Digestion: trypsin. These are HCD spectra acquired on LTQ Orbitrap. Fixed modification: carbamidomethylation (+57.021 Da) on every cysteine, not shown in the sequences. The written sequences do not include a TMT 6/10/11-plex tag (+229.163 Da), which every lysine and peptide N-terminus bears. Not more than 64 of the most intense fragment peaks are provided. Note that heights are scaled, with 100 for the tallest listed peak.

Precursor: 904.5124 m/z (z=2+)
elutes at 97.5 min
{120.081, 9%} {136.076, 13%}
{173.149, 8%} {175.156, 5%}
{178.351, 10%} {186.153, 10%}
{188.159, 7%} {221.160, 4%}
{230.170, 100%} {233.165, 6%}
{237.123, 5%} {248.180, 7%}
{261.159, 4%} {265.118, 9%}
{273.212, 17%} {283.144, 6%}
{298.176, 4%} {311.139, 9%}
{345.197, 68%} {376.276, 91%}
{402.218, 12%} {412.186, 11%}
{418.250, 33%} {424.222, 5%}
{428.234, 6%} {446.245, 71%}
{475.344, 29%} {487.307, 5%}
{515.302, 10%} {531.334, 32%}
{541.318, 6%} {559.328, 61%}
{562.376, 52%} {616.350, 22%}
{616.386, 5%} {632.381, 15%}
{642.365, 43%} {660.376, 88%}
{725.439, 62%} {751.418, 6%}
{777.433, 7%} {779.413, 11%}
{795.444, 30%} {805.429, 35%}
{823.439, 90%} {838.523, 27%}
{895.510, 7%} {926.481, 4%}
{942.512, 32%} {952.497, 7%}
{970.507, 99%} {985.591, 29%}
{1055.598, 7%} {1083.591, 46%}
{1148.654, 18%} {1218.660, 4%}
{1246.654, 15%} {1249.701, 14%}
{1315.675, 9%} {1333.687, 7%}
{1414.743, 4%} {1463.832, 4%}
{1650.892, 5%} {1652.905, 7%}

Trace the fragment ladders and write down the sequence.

Neutral precursor mass: 1807.010 Da, from m/z 904.5124 at charge 2+.

The y-ion series, read from the C-terminus, with a start of 19.018 (water plus a proton):
y1 376.276: +357.258 = K(+229.16)
y2 475.344: +99.068 = V
y3 562.376: +87.032 = S
y4 725.439: +163.063 = Y
y5 838.523: +113.084 = L/I
y6 985.591: +147.068 = F
y7 1148.654: +163.063 = Y
y8 1249.701: +101.047 = T
y10 1463.832: +214.131 = a gap that could be L/I + T
MH+ - last y ion: 344.19 = D with the terminal +229.16

b ladder, starting at 1.007 for a proton, read from the N-terminus:
b1 345.197: +344.190 = D with the terminal +229.16
b2 446.245: +101.048 = T
b3 559.328: +113.083 = L/I
b4 660.376: +101.048 = T
b5 823.439: +163.063 = Y
b6 970.507: +147.068 = F
b7 1083.591: +113.084 = L/I
b8 1246.654: +163.063 = Y
b9 1333.687: +87.033 = S
From the last b ion up to MH+ less water: 456.32 = a gap that could be K(+229.16) + V

The assignment is DTLTYFIYSVK, and calculation gives its mass as 1807.017 Da. Caveat: nothing in these steps tells L from I.

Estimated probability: 0.99
Annotation:
| m/z | ion |
|---|---|
| 230.170 | tag ion |
| 970.507 | b6 |
| 376.276 | y1 |
| 823.439 | b5 |
| 660.376 | b4 |
| 446.245 | b2 |
| 345.197 | b1 |
| 725.439 | y4 |
| 559.328 | b3 |
| 562.376 | y3 |
| 1083.591 | b7 |
| 642.365 | b4-H2O |
| 805.429 | b5-H2O |
| 418.250 | a2 |
| 942.512 | a6 |
| 531.334 | a3 |
| 795.444 | a5 |
| 475.344 | y2 |
| 985.591 | y6 |
| 838.523 | y5 |
| 616.350 | y8-H2O 2+ |
| 1148.654 | y7 |
| 632.381 | a4 |
| 1246.654 | b8 |
| 1249.701 | y8 |
| 136.076 | imm(Y) |
| 412.186 | internal TYF |
| 265.118 | internal TY |
| 120.081 | imm(F) |
| 1315.675 | b9-H2O |
| 311.139 | internal YF |
| 952.497 | b6-H2O |
| 1055.598 | a7 |
| 1333.687 | b9 |
| 895.510 | parent-H2O 2+ |
| 541.318 | b3-H2O |
| 428.234 | b2-H2O |
| 233.165 | internal FI-CO |
| 283.144 | internal YF-CO |
| 237.123 | internal TY-CO |
| 424.222 | internal YFI |
| 261.159 | internal FI |
| 1463.832 | y10 |
| 1414.743 | b10-H2O |
| 1218.660 | a8 |